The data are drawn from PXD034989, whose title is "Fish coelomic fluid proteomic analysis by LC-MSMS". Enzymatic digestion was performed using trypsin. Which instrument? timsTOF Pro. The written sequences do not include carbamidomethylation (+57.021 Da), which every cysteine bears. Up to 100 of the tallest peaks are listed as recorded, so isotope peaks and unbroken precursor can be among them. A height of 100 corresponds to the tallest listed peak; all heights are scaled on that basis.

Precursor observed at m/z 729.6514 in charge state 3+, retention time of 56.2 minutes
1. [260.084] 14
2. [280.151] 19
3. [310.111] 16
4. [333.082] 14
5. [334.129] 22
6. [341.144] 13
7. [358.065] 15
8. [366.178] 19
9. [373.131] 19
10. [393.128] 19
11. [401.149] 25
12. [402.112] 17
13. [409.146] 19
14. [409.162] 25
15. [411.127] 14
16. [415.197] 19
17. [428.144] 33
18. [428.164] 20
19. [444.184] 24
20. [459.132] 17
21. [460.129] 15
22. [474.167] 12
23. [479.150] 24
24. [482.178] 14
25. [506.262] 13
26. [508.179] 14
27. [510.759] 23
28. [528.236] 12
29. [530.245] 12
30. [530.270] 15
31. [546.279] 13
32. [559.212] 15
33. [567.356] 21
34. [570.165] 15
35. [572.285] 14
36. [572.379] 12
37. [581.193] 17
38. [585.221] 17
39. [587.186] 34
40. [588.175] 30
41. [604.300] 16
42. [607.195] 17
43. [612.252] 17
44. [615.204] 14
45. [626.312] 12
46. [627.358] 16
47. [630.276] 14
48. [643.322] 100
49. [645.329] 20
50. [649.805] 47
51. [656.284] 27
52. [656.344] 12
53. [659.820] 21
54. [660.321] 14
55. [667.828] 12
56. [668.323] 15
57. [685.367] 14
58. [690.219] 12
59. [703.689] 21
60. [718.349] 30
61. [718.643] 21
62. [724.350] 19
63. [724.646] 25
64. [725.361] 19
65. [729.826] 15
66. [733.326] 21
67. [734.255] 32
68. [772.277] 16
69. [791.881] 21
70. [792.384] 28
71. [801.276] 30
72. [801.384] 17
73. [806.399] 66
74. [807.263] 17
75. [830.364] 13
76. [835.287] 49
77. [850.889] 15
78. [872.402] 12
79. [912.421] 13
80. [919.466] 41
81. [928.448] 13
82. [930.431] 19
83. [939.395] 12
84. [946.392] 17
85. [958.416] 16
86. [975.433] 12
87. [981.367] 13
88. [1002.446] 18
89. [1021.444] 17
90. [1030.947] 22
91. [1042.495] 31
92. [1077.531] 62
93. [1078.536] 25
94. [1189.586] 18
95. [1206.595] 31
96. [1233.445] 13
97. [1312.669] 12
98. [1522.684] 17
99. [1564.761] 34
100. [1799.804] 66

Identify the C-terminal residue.
Lysine, symbol K.

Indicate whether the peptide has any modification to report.
Negative.

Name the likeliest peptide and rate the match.
QGSDGCFTQEGTLYHIDMK [almost certain]

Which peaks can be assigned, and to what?
643.322 -> y_5+ | 1799.804 -> y_15+ | 806.399 -> y_6+ | 1077.531 -> y_9+ | 835.287 -> b_8-H2O+ | 919.466 -> y_7+ | 1564.761 -> y_13-H2O+ | 587.186 -> b_6-H2O+ | 428.144 -> b_5-NH3+ | 734.255 -> b_7-H2O+ | 1206.595 -> y_10+ | 718.349 -> y_12++ | 588.175 -> b_6-NH3+ | 792.384 -> y_13++ M+1 | 1078.536 -> y_9+ M+1 | 510.759 -> y_8++ | 791.881 -> y_13++ | 366.178 -> int. HID | 1021.444 -> y_18-NH3++ | 946.392 -> b_17-H2O++ | 530.270 -> y_9-H2O++ | 981.367 -> b_9+ | 506.262 -> y_4+ | 667.828 -> y_11++